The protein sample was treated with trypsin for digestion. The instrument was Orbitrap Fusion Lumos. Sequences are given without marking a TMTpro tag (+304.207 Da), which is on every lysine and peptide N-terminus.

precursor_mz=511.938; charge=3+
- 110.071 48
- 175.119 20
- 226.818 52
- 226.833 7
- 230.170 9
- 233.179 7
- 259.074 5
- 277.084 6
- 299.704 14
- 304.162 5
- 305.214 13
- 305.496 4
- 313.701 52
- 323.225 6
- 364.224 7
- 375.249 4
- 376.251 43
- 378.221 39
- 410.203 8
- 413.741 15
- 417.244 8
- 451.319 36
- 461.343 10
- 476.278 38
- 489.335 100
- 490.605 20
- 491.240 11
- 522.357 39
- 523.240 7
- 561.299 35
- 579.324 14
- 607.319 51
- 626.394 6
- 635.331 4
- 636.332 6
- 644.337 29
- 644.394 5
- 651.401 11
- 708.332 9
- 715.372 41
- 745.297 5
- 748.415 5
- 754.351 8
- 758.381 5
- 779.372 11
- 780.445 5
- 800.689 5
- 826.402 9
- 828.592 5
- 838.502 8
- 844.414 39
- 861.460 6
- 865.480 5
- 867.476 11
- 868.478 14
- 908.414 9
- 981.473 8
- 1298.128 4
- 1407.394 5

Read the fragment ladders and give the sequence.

The uncharged mass of the precursor at m/z 511.938 (3+) is 1532.792 Da.

Beginning at water plus a proton (19.018), read the y ions from the C-terminus:
y1 175.119: +156.101 = R
y2 304.162: +129.043 = E
y3 417.244: +113.082 = L/I
y5 561.299: +144.055 = tentatively G + S, order unknown
y6 708.332: +147.033 = M(+15.99)
y7 779.372: +71.040 = A
y8 908.414: +129.042 = E
Last y ion to whole peptide (MH+): 625.39 = an unassigned stretch

b series, N-terminal residue first, counted from a proton (1.007):
b1 376.251: +375.244 = A with the terminal +304.21
b2 489.335: +113.084 = L/I
b3 626.394: +137.059 = H

Reading, N- to C-terminus: ALHEAM(ox)<gap 144.055>LER (unresolved stretches are given as masses). I and L are not distinguished.

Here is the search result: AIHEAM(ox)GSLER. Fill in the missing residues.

GS accounts for the 144.055 gap (calc. 144.053).
The whole peptide comes to 1532.794 Da, against 1532.792 measured.

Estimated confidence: very strong, 99%
Peak labels: [(175.119, "y1"), (304.162, "y2"), (417.244, "y3"), (561.299, "y5"), (708.332, "y6"), (779.372, "y7"), (908.414, "y8"), (523.240, "y9++"), (376.251, "b1"), (489.335, "b2"), (626.394, "b3"), (313.701, "b3++"), (378.221, "b4++"), (413.741, "b5++"), (644.337, "y6-CH4SO"), (715.372, "y7-CH4SO"), (844.414, "y8-CH4SO"), (981.473, "y9-CH4SO"), (491.240, "y9-CH4SO++"), (461.343, "a2"), (490.605, "precursor-CH4SO+++"), (110.071, "H immonium"), (305.214, "tag ion")]